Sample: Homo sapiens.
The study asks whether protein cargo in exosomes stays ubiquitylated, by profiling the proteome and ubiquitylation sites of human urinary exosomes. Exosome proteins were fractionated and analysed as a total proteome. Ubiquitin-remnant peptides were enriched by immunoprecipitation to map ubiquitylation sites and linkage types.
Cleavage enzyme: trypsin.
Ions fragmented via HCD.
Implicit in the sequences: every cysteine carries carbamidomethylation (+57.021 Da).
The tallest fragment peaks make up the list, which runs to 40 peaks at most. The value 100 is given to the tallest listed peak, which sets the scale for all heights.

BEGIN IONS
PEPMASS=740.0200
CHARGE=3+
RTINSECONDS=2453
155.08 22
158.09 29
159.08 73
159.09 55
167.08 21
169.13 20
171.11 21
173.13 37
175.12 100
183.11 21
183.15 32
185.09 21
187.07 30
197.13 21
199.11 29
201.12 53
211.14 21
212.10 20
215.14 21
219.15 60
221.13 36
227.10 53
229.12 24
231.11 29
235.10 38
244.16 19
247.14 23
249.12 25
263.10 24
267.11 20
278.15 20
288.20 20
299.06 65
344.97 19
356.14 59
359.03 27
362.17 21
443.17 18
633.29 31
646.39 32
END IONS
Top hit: DAGGSM[Oxidation]TIHTFGAYFGLTVTR (60%)
Neutral mass: 2217.038 Da
Ions assigned: y1 at 175.12 | a2 at 159.08 | y6 at 646.39 | b2 at 187.07 | y1-NH3 at 158.09 | int M[Oxidation]TI at 362.17